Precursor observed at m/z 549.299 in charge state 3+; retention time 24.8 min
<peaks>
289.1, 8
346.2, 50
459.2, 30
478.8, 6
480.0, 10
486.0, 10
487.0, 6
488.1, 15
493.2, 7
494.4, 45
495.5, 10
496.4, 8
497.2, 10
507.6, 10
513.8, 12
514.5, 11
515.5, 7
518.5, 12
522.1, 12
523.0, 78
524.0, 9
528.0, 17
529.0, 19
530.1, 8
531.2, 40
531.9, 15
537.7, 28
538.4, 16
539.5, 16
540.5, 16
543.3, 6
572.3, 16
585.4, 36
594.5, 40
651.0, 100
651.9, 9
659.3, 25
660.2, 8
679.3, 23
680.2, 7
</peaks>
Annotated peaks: 289.1 (y3); 346.2 (y4); 459.2 (y5); 494.4 (b9^2+); 537.7 (b10^2+); 572.3 (y6); 585.4 (b11-H2O^2+ or y12-H2O^2+); 594.5 (y12^2+ or b11^2+); 651.0 (b12^2+); 659.3 (y7); 660.2 (y7 isotope); 679.3 (b13^2+)
Call: SPHHTISNISLIGGGR, 99%
Monoisotopic mass: 1644.8696 Da; Bond coverage: 5 of 15; Observed mass: 1644.875 Da

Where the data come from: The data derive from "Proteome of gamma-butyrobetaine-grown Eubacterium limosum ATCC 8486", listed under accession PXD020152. The sample derives from Eubacterium limosum. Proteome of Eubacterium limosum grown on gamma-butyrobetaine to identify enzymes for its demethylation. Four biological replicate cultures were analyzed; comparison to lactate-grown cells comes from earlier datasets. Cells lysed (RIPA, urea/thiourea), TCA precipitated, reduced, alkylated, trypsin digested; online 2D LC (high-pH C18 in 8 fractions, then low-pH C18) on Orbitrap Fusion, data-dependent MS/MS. Experimental condition: strain: ATCC 8486; genome: CP019962.1; material: cells; treatment: gamma-butyrobetaine as growth substrate; dose: 50 mM; medium: defined anaerobic low salt medium. Cleavage enzyme: trypsin. The instrument in this experiment was Orbitrap Fusion. The fragment scans are low resolution (about ±0.5 m/z).